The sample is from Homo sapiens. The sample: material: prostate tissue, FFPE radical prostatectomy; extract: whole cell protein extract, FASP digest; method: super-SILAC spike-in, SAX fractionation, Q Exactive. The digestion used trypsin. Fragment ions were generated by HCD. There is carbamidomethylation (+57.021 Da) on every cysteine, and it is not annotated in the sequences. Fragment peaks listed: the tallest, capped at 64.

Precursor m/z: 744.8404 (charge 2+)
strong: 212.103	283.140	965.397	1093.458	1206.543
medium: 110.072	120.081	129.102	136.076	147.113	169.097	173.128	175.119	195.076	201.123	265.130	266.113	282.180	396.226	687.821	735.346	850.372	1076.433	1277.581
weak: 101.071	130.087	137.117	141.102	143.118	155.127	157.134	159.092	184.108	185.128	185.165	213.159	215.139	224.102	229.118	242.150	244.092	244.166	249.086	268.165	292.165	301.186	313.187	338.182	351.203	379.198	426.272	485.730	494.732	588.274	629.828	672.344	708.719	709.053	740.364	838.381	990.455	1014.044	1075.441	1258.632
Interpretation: NPAIQN[+0.9840]DFSYYR
Estimated probability: 99%
Close rivals: nothing close
Modifications: deamidation on N6
Molecular formula: C67H93N17O22
Theoretical neutral mass: 1487.6681 Da
Explained intensity: 71%
Bond coverage: 10 of 11
Observed mass: 1487.666 Da
Stretches of unproven order: S9-Y10
Fragment assignments:
  212.103 b2
  1093.458 y8
  283.140 b3
  965.397 y7
  1206.543 y9
  136.076 imm Y
  850.372 y6
  735.346 y5
  266.113 b3-NH3
  1076.433 y8-NH3
  169.097 int PA
  120.081 imm F
  687.821 y11^2
  195.076 b2-NH3
  282.180 int PAI
  396.226 b4
  1277.581 y10
  175.119 y1
  265.130 b3-H2O
  157.134 int AI-CO
  184.108 a2
  101.071 imm Q
  313.187 int AIQ
  1075.441 y8-H2O
  379.198 b4-NH3
  588.274 y4
  185.128 int AI
  242.150 int IQ
  141.102 int PA-CO
  244.092 int QN[+0.9840]
  338.182 y2